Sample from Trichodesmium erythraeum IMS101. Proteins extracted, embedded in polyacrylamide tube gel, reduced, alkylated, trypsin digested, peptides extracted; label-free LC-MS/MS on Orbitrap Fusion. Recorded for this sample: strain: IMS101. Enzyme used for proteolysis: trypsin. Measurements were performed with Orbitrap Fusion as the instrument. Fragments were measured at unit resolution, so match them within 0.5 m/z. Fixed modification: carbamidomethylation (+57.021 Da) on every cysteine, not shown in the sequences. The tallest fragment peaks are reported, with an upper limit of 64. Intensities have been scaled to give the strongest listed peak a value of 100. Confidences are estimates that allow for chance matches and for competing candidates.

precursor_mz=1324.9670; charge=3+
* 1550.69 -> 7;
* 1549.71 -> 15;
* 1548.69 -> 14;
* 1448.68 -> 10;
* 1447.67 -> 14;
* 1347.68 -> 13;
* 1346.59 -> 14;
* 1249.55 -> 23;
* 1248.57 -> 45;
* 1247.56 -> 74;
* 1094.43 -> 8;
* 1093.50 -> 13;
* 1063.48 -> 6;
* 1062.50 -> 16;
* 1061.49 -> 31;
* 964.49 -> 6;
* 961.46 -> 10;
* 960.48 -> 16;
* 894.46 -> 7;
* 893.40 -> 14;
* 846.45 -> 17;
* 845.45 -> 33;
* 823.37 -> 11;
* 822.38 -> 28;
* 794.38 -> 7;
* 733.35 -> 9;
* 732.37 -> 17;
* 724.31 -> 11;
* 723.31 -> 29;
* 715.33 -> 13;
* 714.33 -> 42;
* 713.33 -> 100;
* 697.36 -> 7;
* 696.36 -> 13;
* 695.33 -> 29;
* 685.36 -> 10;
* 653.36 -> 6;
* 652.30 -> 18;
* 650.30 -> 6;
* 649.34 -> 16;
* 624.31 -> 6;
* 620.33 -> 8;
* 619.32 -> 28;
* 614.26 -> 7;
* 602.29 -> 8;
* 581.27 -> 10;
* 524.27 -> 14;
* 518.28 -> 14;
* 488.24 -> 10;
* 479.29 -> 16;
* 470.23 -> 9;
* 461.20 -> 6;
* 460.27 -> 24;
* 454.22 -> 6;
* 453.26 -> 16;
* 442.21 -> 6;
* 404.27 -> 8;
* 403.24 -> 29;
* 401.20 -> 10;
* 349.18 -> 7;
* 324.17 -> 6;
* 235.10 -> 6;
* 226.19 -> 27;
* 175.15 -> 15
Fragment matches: {"175.15": "y1 +R", "403.24": "y3 +LD", "518.28": "y4 +D", "619.32": "y5 +T", "732.37": "y6 +L", "845.45": "y7 +L", "960.48": "y8 +D", "1061.49": "y9 +T", "1247.56": "y10 +W", "624.31": "y10^2", "1447.67": "y12 +TV", "1548.69": "y13 +T", "235.10": "b2 +M[Oxidation]S", "460.27": "b4 +PQ", "614.26": "b6 +PG", "713.33": "b7 +V", "602.29": "y5-NH3", "442.21": "b4-H2O", "695.33": "b7-H2O", "685.36": "a7", "1346.59": "y11 or b14-H2O", "404.27": "y3 iso1", "461.20": "b4 iso1", "620.33": "y5 iso1", "696.36": "b7-H2O iso1", "714.33": "b7 iso1", "733.35": "y6 iso1", "846.45": "y7 iso1", "961.46": "y8 iso1", "1062.50": "y9 iso1", "1248.57": "y10 iso1", "1448.68": "y12 iso1", "1549.71": "y13 iso1"}
Best candidate: M[Oxidation]SPQPGVPPEEAGAAVAAESSTGTWTTVWTDLLTDLDR
Chance of being right: 0.90
Not ruled out: none
Modified residues: oxidation on M1
Formula: C172H266N44O62S
Calculated mass: 3971.8735 Da
Backbone bonds with an ion: 15 of 37
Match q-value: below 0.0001
Protein match: Ribulose bisphosphate carboxylase large chain (cbbL, Q10WH6)
Location: 43-80
Organism: Trichodesmium erythraeum
Observed mass: 3971.879 Da